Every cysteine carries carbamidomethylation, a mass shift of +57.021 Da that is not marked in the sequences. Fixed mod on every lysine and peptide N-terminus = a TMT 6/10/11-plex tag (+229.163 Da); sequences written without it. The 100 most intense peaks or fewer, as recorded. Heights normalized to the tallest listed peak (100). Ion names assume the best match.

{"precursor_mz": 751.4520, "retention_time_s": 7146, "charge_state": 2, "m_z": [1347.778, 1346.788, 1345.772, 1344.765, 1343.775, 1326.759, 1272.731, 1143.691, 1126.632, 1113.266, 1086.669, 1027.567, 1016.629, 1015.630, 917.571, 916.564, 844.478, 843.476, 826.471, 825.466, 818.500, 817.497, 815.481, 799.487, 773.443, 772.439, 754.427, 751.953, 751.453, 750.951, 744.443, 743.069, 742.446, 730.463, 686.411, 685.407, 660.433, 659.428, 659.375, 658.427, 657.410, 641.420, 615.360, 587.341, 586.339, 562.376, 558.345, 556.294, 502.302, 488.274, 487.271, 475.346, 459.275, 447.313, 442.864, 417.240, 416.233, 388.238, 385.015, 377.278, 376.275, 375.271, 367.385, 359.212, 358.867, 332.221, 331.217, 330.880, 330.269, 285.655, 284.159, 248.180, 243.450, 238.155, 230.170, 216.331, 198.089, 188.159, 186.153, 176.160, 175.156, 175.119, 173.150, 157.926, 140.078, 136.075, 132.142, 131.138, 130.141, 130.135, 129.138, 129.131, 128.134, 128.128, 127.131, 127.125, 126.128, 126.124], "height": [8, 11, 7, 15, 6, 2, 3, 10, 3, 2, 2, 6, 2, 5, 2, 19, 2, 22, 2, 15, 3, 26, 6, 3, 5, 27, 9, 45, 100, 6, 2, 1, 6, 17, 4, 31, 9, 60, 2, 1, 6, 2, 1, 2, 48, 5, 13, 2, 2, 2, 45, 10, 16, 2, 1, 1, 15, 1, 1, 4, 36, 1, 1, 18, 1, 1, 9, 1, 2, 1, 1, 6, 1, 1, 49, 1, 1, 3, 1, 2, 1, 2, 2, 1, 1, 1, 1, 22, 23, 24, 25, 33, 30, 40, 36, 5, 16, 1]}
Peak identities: 751.453: prec^2; 659.428: y4; 230.170: cleaved tag; 586.339: b4; 487.271: b3; 751.953: prec^2 iso1; 128.128: tag reporter; 376.275: y1; 127.131: tag reporter; 129.131: tag reporter; 685.407: b5; 128.134: tag reporter; 772.439: b6; 817.497: y6; 129.138: tag reporter; 130.135: tag reporter; 130.141: tag reporter; 131.138: tag reporter; 843.476: b7; 916.564: y7; 359.212: b1; 730.463: y5; 126.128: tag reporter; 459.275: a3; 416.233: b2; 825.466: b7-18; 558.345: a4; 475.346: y2; 1143.691: y10; 754.427: b6-18; 660.433: y4 iso1; 331.217: a1; 742.446: prec-18^2; 657.410: a5; 1027.567: b9; 815.481: a7; 1015.630: y8; 773.443: b6 iso1; 562.376: y3; 127.125: tag reporter; 686.411: b5 iso1; 377.278: y1 iso1; 1126.632: b10; 799.487: y6-18; 818.500: y6 iso1; 744.443: a6; 587.341: b4 iso1; 488.274: b3 iso1; 917.571: y7 iso1; 826.471: b7-18 iso1; 844.478: b7 iso1; 1016.629: y8 iso1; 1086.669: y9; 641.420: y4-18; 284.159: PSV internal; 417.240: b2 iso1; 388.238: a2; 332.221: a1 iso1; 126.124: tag reporter; 132.142: tag reporter iso1
Peptide: EGAVVSAPSVK (99%)
Calculated mass: 1500.8917 Da; Precursor mass error: -1.5 ppm; Bond coverage: 10 of 10; From protein: Protein scribble homolog (SCRIB, Q14160); Protein positions: 695-705; Species: Homo sapiens; Residues whose order the peaks leave open: none

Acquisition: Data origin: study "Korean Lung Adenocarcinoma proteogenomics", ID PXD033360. The specimen is from Homo sapiens. Sample conditions: material: lung tissue; clinical group: never-smoker lung adenocarcinoma without EGFR or ALK alteration; extract: tryptic peptides, high-pH reversed-phase fraction, global proteome; fraction: 16. Proteolysis was carried out with trypsin. MS instrument: Q Exactive | fragmentation: HCD.